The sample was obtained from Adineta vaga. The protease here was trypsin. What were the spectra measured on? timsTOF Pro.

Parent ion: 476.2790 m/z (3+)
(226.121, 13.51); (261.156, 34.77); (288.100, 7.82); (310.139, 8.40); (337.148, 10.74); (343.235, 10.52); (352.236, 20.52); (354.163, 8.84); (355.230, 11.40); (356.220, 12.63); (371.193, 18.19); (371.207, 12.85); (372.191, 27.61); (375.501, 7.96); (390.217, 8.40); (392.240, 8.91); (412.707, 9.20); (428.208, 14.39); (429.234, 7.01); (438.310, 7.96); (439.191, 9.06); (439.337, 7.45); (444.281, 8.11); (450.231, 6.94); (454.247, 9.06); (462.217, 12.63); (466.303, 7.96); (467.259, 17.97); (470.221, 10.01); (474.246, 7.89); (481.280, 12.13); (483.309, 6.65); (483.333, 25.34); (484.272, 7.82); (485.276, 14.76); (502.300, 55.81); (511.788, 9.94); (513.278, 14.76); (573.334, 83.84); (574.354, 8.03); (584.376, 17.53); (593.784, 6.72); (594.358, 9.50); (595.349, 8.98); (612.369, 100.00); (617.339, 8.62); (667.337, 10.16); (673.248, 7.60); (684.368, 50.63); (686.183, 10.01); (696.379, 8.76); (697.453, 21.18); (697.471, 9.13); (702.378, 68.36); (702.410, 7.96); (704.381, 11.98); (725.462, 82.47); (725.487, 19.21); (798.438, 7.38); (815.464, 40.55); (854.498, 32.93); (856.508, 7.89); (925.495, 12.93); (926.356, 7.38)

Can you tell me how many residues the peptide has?
Number of residues: 12.

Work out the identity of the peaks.
y2 +NK = 261.156, y4 +LQ = 502.300, y5 +A = 573.334, y6 +E = 702.378, y7 +L = 815.464, b4 = 483.333, b5 +E = 612.369, b6 +L = 725.462, b7 +E = 854.498, y3-18 = 371.207, y3-17 = 372.191, y4-17 = 485.276, y6-18 = 684.368, y7-17 = 798.438, b3-18 = 352.236, b4-17 = 466.303, b5-18 = 594.358, b5-17 = 595.349, a5 = 584.376, int LEL = 356.220, int QLE = 371.193

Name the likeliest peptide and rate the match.
KLQLELEALQNK (confidence 0.99)

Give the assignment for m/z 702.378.
The ion at m/z 702.378 is y6, corresponding to the last 6 residues (EALQNK), charge 1+.

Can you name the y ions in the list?
y2, y4, y5, y6 and y7.